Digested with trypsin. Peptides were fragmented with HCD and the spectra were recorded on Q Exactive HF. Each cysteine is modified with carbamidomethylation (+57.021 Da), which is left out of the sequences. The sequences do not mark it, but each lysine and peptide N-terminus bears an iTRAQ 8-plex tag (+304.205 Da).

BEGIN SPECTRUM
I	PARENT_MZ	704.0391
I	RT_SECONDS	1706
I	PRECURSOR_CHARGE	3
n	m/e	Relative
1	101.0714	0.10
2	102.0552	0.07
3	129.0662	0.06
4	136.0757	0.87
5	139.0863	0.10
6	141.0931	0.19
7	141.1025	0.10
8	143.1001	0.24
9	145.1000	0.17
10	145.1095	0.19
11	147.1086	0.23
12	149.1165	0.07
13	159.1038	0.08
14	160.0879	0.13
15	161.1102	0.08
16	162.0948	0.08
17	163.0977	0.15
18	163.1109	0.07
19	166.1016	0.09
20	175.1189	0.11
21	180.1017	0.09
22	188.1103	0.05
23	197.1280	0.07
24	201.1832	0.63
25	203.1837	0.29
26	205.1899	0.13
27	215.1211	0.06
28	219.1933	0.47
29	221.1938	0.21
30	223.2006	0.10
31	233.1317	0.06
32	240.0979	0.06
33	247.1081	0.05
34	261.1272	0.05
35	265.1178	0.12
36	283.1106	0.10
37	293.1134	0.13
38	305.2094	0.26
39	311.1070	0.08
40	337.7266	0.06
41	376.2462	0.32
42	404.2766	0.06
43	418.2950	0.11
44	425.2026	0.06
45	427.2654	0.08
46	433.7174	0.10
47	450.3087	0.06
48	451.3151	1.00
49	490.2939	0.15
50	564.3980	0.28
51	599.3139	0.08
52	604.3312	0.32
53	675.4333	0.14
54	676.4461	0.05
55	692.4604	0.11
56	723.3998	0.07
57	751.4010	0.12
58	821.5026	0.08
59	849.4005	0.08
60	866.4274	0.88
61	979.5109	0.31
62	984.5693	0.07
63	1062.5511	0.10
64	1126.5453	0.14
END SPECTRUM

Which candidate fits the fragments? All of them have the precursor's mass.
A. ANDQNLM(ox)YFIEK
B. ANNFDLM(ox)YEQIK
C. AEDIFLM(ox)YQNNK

B, namely ANNFDLM(ox)YEQIK. Matched b and y ions stand at 3 for A, 12 for B and 2 for C.

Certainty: 99%
Labelled peaks: y1 at 451.3151, y2 at 564.3980, y3 at 692.4604, y4 at 821.5026, y5 at 984.5693, b1 at 376.2462, b2 at 490.2939, b3 at 604.3312, b4 at 751.4010, b5 at 866.4274, b6 at 979.5109, b7 at 1126.5453, y3-NH3 at 675.4333, b5-NH3 at 849.4005, b7-CH4SO at 1062.5511, int(LM(ox)-CO) at 233.1317, int(LM(ox)) at 261.1272, int(YE-CO) at 265.1178, int(M(ox)Y-CO) at 283.1106, int(YE) at 293.1134, int(M(ox)Y) at 311.1070, immonium Q at 101.0714, immonium E at 102.0552, immonium Y at 136.0757, cleaved tag at 305.2094